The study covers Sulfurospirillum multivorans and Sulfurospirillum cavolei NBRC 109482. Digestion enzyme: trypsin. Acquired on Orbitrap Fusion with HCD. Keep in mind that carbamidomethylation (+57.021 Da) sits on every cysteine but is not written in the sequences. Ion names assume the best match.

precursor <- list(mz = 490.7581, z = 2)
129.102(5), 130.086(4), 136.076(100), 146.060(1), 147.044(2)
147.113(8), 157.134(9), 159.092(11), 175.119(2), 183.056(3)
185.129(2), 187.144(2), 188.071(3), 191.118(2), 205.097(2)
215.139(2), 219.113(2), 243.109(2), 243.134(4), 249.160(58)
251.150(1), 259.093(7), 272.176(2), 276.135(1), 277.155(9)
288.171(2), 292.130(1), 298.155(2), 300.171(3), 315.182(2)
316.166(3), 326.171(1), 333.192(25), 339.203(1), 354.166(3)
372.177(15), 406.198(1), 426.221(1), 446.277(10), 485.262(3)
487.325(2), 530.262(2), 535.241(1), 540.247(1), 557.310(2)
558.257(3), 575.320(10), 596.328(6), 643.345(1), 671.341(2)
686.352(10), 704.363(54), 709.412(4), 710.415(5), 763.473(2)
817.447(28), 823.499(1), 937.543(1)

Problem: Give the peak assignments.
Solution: y1-H2O (129.102); y1-NH3 (130.086); imm Y (136.076); y1 (147.113); imm W (159.092); internal LE-CO (215.139); internal LE (243.134); a2 (249.160); internal EE (259.093); internal LW-CO (272.176); b2 (277.155); internal LW (300.171); y2-H2O (315.182); y2-NH3 (316.166); y2 (333.192); internal LEE-H2O (354.166); internal LEE (372.177); b3 (406.198); y3 (446.277); internal LEEL (485.262); b4 (535.241); y4-H2O (557.310); internal EELW (558.257); y4 (575.320); y5-H2O (686.352); y5 (704.363); y6 (817.447)

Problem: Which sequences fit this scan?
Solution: YLEELWK [confident, 99%]

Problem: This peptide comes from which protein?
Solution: Methionine--tRNA ligase (metG, A0A2D3W2V2, Sulfurospirillum cavolei), residues 408 to 414 (other genes whose proteins hold it: 1).

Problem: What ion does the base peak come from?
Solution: At m/z 136.076: imm Y, corresponding to the immonium ion of tyrosine.

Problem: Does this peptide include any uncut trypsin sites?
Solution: No missed cleavages.

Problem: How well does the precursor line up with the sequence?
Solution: The computed m/z is 490.7580; the error is therefore +0.2 ppm.